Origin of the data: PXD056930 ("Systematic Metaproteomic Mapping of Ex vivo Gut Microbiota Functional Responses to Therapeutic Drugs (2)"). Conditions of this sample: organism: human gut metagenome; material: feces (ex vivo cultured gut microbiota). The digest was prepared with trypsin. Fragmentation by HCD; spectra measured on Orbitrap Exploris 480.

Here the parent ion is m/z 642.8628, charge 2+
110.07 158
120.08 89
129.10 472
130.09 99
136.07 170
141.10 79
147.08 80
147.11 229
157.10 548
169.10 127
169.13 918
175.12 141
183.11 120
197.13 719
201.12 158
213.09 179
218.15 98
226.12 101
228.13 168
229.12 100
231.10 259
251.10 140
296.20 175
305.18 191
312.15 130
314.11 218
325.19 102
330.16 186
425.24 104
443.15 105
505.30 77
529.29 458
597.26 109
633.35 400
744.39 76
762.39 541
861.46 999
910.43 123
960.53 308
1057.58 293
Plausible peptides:
#1 VGAPVVEGATVSAK (99%)
Formula: C56H97N15O19
Error: +2.0 ppm
Explained intensity: 77%
Cleavages seen: 10 of 13
Residues whose order the peaks leave open: V1-G2, G8-A9, T10-V11
Explained peaks: 129.10 (a2), 130.09 (y1-NH3), 141.10 (internal AP-CO), 147.11 (y1), 157.10 (b2), 169.10 (internal AP), 169.13 (internal PV-CO), 197.13 (internal PV), 201.12 (y2-NH3), 218.15 (y2), 226.12 (internal GAP), 228.13 (b3), 229.12 (internal VE), 296.20 (internal PVV), 305.18 (y3), 325.19 (b4), 425.24 (internal PVVE), 505.30 (y5), 529.29 (y11^2), 633.35 (y7), 744.39 (y8-H2O), 762.39 (y8), 861.46 (y9), 960.53 (y10), 1057.58 (y11)